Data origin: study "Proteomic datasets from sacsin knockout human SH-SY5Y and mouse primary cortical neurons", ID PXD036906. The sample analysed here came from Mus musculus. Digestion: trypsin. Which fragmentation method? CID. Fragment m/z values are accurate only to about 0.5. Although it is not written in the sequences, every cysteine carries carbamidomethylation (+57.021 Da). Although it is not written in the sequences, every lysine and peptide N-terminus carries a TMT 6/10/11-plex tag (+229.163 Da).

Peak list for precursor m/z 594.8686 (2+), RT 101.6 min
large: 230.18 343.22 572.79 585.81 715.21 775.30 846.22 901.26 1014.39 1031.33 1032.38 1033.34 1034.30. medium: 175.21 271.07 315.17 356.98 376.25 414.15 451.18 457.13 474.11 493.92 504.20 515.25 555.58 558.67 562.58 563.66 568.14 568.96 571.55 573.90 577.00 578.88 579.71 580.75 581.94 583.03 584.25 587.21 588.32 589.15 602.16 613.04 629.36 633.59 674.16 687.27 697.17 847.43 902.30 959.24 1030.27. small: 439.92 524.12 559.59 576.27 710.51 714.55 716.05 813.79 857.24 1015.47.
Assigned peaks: 474.11 is y(3) +WLR, 587.21 is y(4) +L, 674.16 is y(5) +S, 775.30 is y(6) +T, 846.22 is y(7) +A, 343.22 is b(1) +L, 414.15 is b(2) +A, 515.25 is b(3) +T, 602.16 is b(4) +S, 715.21 is b(5) +L, 901.26 is b(6) +W, 1014.39 is b(7) +L, 271.07 is y(2)-NH3, 457.13 is y(3)-NH3, 697.17 is b(5)-H2O, 315.17 is a(1), 585.81 is precursor-H2O^2, 716.05 is b(5) M+1, 902.30 is b(6) M+1, 1015.47 is b(7) M+1
Candidates: {"LATSLWLR": "high"}
Mass error: -0.2 ppm; Bonds covered: 7 of 7; From protein: Reticulophagy regulator 2 (Retreg2, Q6NS82); Protein positions: 47-54; Precursor neutral mass: 1187.723 Da; Order not shown by the fragments: none